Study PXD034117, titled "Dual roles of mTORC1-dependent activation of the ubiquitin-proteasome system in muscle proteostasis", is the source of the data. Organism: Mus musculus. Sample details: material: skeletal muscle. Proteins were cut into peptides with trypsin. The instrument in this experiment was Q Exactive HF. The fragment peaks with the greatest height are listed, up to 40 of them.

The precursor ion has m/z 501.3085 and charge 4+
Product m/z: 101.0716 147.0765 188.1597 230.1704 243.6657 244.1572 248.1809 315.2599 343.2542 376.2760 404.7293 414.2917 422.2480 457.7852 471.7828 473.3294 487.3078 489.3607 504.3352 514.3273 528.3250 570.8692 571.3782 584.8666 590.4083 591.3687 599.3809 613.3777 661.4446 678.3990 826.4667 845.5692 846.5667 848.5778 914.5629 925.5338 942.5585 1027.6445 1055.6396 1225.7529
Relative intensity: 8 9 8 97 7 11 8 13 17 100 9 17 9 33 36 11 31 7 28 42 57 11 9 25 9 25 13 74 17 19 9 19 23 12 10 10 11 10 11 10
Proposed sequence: [TMT6plex]-TTRPTGVLLGVSSQK[TMT6plex] - 99%
Mods: a TMT 6/10/11-plex tag on the N-terminus and a TMT 6/10/11-plex tag on K15
Chemical formula: C82[13C]8H158N22[15N]2O26
Theoretical neutral mass: 2001.1988 Da
Mass error: +3.0 ppm
Matched intensity: 67%
Bond coverage: 9 of 14
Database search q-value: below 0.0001
Source protein: Laminin subunit alpha-2 (Lama2, Q60675)
Protein's organism: Mus musculus
Precursor neutral mass: 2001.205 Da
Stretches of unproven order: T1-G6
Peak assignments: 101.0716 -> imm(Q); 230.1704 -> cleaved tag; 244.1572 -> y2-NH3^2; 376.2760 -> y1; 422.2480 -> b6^2; 471.7828 -> b7^2; 487.3078 -> y2-NH3; 504.3352 -> y2; 528.3250 -> b8^2; 584.8666 -> b9^2; 591.3687 -> y3; 613.3777 -> b10^2; 678.3990 -> y4; 826.4667 -> b6-NH3; 914.5629 -> a7; 925.5338 -> b7-NH3; 942.5585 -> b7; 1027.6445 -> a8; 1055.6396 -> b8; 1225.7529 -> b10